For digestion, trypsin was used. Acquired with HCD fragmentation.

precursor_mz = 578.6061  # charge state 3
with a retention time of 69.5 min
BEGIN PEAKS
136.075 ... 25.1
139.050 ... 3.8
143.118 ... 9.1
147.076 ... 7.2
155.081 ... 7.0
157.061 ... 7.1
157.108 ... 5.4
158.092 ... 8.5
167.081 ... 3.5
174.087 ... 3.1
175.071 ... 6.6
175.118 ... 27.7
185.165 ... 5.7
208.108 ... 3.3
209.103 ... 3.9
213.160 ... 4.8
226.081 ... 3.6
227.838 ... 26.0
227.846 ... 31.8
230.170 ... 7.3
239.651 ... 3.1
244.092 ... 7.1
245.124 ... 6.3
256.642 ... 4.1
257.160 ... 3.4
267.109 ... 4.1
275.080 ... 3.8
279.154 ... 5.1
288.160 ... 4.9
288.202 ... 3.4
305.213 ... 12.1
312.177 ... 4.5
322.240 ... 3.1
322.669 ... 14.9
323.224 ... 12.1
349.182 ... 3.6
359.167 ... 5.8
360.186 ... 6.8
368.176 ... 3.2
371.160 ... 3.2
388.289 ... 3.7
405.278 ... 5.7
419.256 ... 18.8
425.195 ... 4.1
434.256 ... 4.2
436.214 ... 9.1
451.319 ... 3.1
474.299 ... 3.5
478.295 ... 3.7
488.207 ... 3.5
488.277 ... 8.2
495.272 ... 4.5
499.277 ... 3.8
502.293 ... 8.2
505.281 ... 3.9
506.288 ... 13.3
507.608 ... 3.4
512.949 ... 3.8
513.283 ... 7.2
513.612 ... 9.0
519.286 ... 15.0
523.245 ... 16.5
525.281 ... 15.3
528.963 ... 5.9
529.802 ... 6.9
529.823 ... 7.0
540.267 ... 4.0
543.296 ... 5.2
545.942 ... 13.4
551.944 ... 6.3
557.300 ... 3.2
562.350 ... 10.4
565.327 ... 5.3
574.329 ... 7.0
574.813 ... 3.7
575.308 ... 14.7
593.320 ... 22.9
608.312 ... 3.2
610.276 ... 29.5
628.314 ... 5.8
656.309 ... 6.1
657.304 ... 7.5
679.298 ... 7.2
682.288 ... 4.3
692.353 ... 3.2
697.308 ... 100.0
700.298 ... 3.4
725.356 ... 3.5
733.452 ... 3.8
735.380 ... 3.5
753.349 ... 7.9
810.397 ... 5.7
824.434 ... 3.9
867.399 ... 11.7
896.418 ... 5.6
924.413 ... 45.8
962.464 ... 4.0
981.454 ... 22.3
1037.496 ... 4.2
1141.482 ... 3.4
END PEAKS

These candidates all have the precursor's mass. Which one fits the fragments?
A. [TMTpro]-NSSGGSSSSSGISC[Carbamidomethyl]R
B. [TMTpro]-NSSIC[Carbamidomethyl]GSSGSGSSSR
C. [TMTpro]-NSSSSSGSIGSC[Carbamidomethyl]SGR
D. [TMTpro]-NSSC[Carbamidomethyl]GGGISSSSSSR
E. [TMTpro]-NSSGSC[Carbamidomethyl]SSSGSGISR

Option D: [TMTpro]-NSSC[Carbamidomethyl]GGGISSSSSSR.

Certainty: very strong
Explained peaks:
697.308 y7
924.413 b7
610.276 y6
175.118 y1
593.320 b3
981.454 y11
419.256 b1
523.245 y5
575.308 b3-H2O
506.288 b2
305.213 whole tag
867.399 b6
436.214 y4
158.092 y1-NH3
488.277 b2-H2O
753.349 b4
679.298 y7-H2O
147.076 internal SS-CO
157.061 internal SS-H2O
175.071 internal SS
245.124 y2-NH3
810.397 y8
896.418 a7
157.108 y1-H2O
565.327 a3
1037.496 b8
275.080 internal C[Carbamidomethyl]GG
478.295 a2
349.182 y3
725.356 a4
1141.482 y12